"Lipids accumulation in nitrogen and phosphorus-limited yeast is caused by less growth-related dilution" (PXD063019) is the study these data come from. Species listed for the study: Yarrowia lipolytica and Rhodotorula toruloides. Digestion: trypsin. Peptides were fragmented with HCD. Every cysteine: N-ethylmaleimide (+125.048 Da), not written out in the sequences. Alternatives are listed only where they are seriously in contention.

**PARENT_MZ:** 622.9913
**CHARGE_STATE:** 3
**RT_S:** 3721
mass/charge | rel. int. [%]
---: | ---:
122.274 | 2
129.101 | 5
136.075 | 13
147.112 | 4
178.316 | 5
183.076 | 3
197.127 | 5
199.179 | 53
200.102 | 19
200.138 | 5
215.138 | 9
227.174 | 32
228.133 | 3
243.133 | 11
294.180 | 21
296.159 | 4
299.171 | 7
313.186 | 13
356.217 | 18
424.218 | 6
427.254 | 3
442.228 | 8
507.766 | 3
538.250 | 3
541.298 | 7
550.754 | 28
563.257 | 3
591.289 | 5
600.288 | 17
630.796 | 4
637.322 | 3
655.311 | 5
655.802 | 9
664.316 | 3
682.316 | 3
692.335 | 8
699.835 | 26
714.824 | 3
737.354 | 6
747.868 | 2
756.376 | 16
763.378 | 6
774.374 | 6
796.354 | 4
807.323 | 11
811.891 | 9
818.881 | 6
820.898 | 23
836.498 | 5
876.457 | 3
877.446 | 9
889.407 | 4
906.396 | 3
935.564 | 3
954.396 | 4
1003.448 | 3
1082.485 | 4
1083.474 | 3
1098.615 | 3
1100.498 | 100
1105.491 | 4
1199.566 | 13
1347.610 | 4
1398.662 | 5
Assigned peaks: y1-H2O 129.10, y1 147.11, internal VP 197.13, a2 199.18, internal AQ 200.10, internal QV-CO 200.14, internal LE-CO 215.14, b2 227.17, internal QV 228.13, internal LE 243.13, y2 294.18, internal AQV 299.17, internal IAQ 313.19, b3 356.22, internal LEIA 427.25, internal EIAQ 442.23, y4 538.25, y9^2 550.75, internal PNDHV 563.26, y10^2 600.29, y5 637.32, y11-H2O^2 655.31, y11-NH3^2 655.80, y11^2 664.32, y12^2 699.84, y13-NH3^2 747.87, y13^2 756.38, y6 774.37, y14-H2O^2 811.89, y14^2 820.90, y15^2 877.45, y7 889.41, y8 1003.45, y9-H2O 1082.49, y9-NH3 1083.47, y9 1100.50, y10 1199.57, y12 1398.66
Peptide: LLEIAQVPNDHVEDFK (prob. 99%)
Modifications: none
Formula: C84H131N21O27
Calculated mass: 1865.9523 Da
Matched intensity: 80%
Order not shown by the fragments: E13-D14